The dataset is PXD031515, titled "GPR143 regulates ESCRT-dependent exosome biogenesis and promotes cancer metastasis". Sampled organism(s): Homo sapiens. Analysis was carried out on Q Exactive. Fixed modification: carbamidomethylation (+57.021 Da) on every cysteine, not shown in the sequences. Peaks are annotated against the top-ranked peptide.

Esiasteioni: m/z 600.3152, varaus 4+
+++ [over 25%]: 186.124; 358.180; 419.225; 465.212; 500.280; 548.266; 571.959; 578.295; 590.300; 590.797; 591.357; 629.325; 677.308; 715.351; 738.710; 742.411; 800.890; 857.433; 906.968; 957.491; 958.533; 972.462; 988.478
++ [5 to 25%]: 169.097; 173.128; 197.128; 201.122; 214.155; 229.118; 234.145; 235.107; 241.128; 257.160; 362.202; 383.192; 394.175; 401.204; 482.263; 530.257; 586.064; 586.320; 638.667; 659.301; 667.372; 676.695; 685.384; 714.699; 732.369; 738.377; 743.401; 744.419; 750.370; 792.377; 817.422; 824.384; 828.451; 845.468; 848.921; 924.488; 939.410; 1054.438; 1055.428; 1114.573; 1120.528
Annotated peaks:
y2 +SK	234.145
y3 +C	394.175
y4 +A	465.212
y5 +L	578.295
y6 +H	715.351
y6++	358.180
y7 +L	828.451
y10 +NTA	1114.573
y14++	800.890
y15++ +L	857.433
y15+++	571.959
y16++ +V	906.968
y17++ +T	957.491
y17+++	638.667
y19+++ +DL	714.699
y20+++ +A	738.377
y21++++ +K	586.064
b2 +GK	186.124
b3 +A	257.160
b6 +DLT	586.320
b7 +V	685.384
y14-NH3++	792.377
y15-NH3++	848.921
b2-NH3	169.097
b7-H2O	667.372
internal TV-CO	173.128
internal TV	201.122
internal DL	229.118
internal ADLT	401.204
y20+++ isotope	738.710
Likeliest peptide: GKADLTVLDENKNTALHLACSK
ID confidence: secure
Modifications: only the fixed ones
Theoretical neutral mass: 2397.2322 Da
Share of listed intensity explained: 45%
Protein's organism: Homo sapiens
Observed mass: 2397.232 Da
Order not shown by the fragments: D4-L5, D9-K12, N13-A15, S21-K22